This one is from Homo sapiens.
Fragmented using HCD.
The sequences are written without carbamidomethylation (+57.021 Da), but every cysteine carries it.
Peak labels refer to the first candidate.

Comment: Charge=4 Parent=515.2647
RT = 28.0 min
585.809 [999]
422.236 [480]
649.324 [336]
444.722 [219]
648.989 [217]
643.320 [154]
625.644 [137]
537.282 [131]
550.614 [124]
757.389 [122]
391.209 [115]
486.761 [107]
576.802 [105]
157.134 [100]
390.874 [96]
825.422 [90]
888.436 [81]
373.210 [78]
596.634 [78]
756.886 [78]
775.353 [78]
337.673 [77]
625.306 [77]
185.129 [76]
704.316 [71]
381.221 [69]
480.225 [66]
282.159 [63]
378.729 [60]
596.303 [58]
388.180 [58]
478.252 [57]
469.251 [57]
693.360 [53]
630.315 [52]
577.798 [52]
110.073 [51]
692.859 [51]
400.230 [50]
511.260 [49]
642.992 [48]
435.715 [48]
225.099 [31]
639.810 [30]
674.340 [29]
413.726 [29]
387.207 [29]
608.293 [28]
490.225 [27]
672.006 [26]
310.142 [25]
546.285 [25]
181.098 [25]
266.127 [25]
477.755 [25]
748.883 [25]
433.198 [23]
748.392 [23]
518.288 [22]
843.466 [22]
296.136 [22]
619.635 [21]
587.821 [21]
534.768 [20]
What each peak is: 843.466 y8 | 422.236 y8(2+) | 486.761 y9(2+) | 537.282 y10(2+) | 585.809 y11(2+) | 390.874 y11(3+) | 643.320 y12(2+) | 692.859 y13(2+) | 756.886 y14(2+) | 825.422 y15(2+) | 550.614 y15(3+) | 596.303 y16(3+) | 625.306 y17(3+) | 648.989 y18(3+) | 185.129 b2 | 546.285 b5 | 674.340 b6 | 337.673 b6(2+) | 387.207 b7(2+) | 888.436 b8 | 444.722 b8(2+) | 608.293 b11(2+) | 630.315 y6-17 | 413.726 y8-17(2+) | 477.755 y9-18(2+) | 576.802 y11-18(2+) | 391.209 b4-18 | 435.715 b8-18(2+) | 534.768 b10-18(2+) | 157.134 a2 | 518.288 a5 | 225.099 int SH | 266.127 int HQ | 296.136 int ASH | 433.198 int ASHH | 480.225 int HQVD | 110.073 imm(H) | 596.634 y16(3+)+i | 625.644 y17(3+)+i | 649.324 y18(3+)+i | 693.360 y13(2+)+i | 757.389 y14(2+)+i
Best candidate: IASHHQVDPTEPVGGARMR
Conf.: 0.99
Could also be: none close
Mods: none
Calculated monoisotopic mass: 2057.0225 Da
Precursor error: +3.5 ppm
Backbone bonds with an ion: 11 of 18
Protein's organism: Homo sapiens
Residues the ladder does not order: P12-R19